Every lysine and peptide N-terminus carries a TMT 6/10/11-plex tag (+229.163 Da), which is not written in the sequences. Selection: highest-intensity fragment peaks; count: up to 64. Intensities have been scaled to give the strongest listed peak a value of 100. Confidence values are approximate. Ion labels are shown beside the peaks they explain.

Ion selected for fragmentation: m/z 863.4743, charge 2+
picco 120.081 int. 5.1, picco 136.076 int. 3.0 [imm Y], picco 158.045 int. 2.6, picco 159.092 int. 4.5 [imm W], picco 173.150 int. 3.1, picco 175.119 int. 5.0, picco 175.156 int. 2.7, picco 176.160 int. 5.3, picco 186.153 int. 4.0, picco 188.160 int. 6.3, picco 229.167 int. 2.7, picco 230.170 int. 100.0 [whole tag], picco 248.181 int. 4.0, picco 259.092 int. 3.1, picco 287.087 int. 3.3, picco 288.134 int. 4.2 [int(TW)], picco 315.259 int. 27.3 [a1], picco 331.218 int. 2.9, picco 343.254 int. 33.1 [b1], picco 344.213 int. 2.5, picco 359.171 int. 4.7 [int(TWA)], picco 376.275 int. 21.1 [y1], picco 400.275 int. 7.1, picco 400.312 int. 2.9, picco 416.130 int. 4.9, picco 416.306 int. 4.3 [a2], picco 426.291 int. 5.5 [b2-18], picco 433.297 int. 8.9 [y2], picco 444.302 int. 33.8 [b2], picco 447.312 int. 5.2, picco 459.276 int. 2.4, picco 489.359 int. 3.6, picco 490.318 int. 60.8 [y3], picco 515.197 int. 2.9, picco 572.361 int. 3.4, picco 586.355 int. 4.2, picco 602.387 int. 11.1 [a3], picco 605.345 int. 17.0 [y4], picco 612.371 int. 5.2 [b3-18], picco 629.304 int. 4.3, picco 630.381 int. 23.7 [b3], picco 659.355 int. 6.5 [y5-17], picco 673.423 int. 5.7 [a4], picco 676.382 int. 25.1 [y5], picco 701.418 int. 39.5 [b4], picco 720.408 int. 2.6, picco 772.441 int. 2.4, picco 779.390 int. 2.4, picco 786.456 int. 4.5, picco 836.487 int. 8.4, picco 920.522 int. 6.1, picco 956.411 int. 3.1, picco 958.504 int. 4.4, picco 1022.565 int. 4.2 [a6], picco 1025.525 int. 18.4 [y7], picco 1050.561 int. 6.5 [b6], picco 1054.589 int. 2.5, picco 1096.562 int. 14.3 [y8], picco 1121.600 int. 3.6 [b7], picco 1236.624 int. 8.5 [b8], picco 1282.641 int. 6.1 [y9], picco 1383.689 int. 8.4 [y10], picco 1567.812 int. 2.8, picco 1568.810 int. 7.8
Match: ITWAYWADGGK
P(correct): 99%
Other candidates: none
Modifications: only the fixed ones
Elemental formula: C77[13C]8H122N16[15N]2O20
Monoisotopic mass: 1724.9292 Da
Error: +2.8 ppm
Explained intensity: 79%
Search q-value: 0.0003
From protein: lysozyme (l(2)k04810, Q7JYZ0)
Protein positions: 62-72
Neutral mass: 1724.934 Da

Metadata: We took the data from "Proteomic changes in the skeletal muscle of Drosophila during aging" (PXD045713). Origin (species): Drosophila melanogaster. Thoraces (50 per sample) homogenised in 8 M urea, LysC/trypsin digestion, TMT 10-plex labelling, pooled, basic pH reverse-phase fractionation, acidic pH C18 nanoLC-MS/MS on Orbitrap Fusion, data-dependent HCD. Sample details: run type: fraction series; strain: w1118; material: thorax (skeletal muscle), male; mixed conditions: age 1 week and 8 weeks; fraction: 14. The digestion used trypsin. Fragmentation was carried out by HCD, with Orbitrap Fusion as the instrument.